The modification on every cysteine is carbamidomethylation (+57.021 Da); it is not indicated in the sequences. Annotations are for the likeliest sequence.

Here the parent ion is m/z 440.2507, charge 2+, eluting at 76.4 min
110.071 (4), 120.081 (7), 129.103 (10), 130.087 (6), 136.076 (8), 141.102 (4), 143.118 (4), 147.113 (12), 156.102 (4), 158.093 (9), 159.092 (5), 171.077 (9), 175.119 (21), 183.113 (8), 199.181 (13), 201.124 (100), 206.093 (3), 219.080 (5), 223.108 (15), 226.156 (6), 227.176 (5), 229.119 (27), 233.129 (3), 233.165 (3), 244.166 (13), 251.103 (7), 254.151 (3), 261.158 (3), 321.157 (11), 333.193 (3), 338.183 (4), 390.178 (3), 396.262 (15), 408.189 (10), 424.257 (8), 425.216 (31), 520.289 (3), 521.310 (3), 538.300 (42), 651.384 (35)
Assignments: 175.119 y1, 338.183 y2, 425.216 y3, 538.300 y4, 651.384 y5, 229.119 b2, 158.093 y1-NH3, 321.157 y2-NH3, 408.189 y3-NH3, 520.289 y4-H2O, 201.124 a2, 199.181 int LL-CO, 223.108 int SY-CO, 227.176 int LL, 251.103 int SY, 136.076 Imm-Y
ID: DLLISYR, probability 99%
Mods: none
Molecular formula: C40H66N10O12
Calculated mass: 878.4862 Da
Matched intensity: 70%
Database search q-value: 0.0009
Source protein: Uncharacterized protein (HMPREF0397_0616, D5RBN1)
Taxon: Fusobacterium nucleatum
Order taken from the database: D1-L2

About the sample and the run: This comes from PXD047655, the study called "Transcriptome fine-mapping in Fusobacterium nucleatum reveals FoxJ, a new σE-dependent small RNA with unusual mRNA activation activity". The specimen is from Fusobacterium nucleatum subsp. nucleatum ATCC 23726. Conditions of this sample: strain: ATCC 23726; material: cells; genome: NZ_CP028109.1. Digestion enzyme: trypsin. The instrument was Orbitrap Fusion, and the fragmentation method was HCD.